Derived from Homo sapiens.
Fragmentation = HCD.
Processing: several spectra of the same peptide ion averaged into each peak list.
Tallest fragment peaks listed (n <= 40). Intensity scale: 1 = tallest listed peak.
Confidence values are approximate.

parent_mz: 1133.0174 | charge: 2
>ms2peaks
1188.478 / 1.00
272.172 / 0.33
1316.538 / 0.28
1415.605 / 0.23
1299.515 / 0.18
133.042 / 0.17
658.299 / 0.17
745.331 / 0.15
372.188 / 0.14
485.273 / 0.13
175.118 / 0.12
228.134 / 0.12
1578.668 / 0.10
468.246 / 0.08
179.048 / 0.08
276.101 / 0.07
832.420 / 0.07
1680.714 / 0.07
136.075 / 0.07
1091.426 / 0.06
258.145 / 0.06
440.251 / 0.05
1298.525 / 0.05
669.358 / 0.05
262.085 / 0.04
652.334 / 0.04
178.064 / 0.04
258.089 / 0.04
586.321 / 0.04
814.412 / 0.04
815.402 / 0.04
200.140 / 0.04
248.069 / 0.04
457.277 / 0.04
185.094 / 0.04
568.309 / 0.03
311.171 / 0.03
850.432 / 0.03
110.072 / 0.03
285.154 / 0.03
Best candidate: SGINLTTYVQPGC[Carbamidomethyl]ESPC[Carbamidomethyl]EPR (99%)
Elemental formula: C94H149N27O34S2
Monoisotopic mass: 2264.0202 Da
Explained intensity: 87%
Backbone bonds with an ion: 13 of 19
Species: Homo sapiens
Order not shown by the fragments: S1-I3, G12-E14, P16-E18
Ions assigned: [(175.118, "y1"), (272.172, "y2"), (658.299, "y5"), (745.331, "y6"), (1091.426, "y9"), (1188.478, "y10"), (1316.538, "y11"), (1415.605, "y12"), (1578.668, "y13"), (258.145, "b3"), (372.188, "b4"), (485.273, "b5"), (586.321, "b6"), (850.432, "b8"), (1298.525, "y11-H2O"), (1299.515, "y11-NH3"), (468.246, "b5-NH3"), (568.309, "b6-H2O"), (669.358, "b7-H2O"), (832.420, "b8-H2O"), (457.277, "a5"), (185.094, "internal-SP"), (200.140, "internal-IN-CO"), (228.134, "internal-IN"), (258.089, "internal-PC[Carbamidomethyl]"), (285.154, "internal-GIN"), (133.042, "Imm-C(cam)"), (136.075, "Imm-Y")]